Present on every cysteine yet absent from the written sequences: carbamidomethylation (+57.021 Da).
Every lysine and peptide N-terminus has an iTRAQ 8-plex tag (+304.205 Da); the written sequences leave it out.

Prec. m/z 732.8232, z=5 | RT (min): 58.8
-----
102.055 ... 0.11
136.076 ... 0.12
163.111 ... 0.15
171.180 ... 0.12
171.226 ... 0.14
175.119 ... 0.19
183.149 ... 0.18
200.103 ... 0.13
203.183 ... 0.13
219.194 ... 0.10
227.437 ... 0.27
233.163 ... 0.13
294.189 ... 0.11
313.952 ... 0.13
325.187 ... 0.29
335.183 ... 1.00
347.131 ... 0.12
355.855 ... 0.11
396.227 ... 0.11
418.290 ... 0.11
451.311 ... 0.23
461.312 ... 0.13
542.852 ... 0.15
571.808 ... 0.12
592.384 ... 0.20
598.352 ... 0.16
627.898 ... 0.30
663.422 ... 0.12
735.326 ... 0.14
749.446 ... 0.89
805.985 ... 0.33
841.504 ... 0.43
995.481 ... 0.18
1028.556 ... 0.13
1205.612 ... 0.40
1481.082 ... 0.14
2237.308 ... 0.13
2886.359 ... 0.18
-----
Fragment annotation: 749.446 is b(9)++ | 841.504 is b(11)++ | 805.985 is b(10)++ | 627.898 is b(6)++ | 325.187 is internal PIN | 451.311 is y(1) | 592.384 is b(5)++ | 598.352 is y(2) | 542.852 is b(4)++ | 200.103 is internal AAG | 461.312 is b(3)++ | 136.076 is immonium Y | 663.422 is b(7)++ | 102.055 is immonium E
Best candidate: KLAYVAAGDLAPINAFIGGLAAQEVM[Oxidation]K
Probability: 90%
Next best: none in contention
Elemental formula: C146[13C]21H275N40[15N]3O45S; Precursor error: -2.5 ppm; Matched intensity: 44%; Bond coverage: 10 of 26; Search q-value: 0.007; Organism: Capra hircus; Neutral mass: 3659.080 Da; Order not shown by the fragments: K1-A3, G8-D9, P12-V25

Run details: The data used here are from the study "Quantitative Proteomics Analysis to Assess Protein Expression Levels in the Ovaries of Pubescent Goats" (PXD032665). Organism(s): Capra hircus. Conditions of this sample: strain: Anhui white goat; material: ovary; itraq mix: prepubertal and pubertal ovaries. Proteins were cut into peptides with trypsin. What were the spectra measured on? Q Exactive HF.